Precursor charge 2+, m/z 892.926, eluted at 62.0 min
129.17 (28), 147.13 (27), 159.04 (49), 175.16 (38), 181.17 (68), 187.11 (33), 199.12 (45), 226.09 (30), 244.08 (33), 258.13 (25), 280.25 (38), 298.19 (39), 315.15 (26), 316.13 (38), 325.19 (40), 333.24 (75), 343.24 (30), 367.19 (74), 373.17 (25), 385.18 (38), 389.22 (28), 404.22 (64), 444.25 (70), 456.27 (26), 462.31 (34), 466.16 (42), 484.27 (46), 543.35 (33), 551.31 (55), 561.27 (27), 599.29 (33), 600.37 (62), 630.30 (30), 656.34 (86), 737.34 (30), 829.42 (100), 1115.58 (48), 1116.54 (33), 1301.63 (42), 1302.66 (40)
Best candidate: ADPTVWGSEADGPLNQK
How sure: secure
Could also be: n/a
Chemical formula: C77H117N21O28
Bond coverage: 8 of 16
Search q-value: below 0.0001
From protein: Ectoine hydroxylase (MSMEI_3808, I7GAT4)
Protein's organism: Mycolicibacterium smegmatis
Precursor neutral mass: 1783.837 Da
Residues the ladder does not order: A1-D2, P3-T4, G7-D11, P13-L14, N15-Q16
Assignments: 129.17 is y1-H2O | 147.13 is y1 | 187.11 is b2 | 258.13 is y2-NH3 | 367.19 is b4-H2O | 385.18 is b4 | 389.22 is y3 | 456.27 is a5 | 466.16 is b5-H2O | 484.27 is b5 | 599.29 is y5 | 656.34 is y6 | 1115.58 is y11 | 1116.54 is y11 13C | 1301.63 is y12 | 1302.66 is y12 13C

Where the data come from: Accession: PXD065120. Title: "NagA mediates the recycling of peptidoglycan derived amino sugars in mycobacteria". The sample derives from Mycolicibacterium smegmatis. Sample details: material: whole cells; medium: Middlebrook 7H9; time: mid-exponential phase (OD600 0.8); genotype: nagA deletion mutant. The protease here was trypsin. Spectra from Orbitrap Fusion. Expect fragment mass errors of up to 0.5 m/z.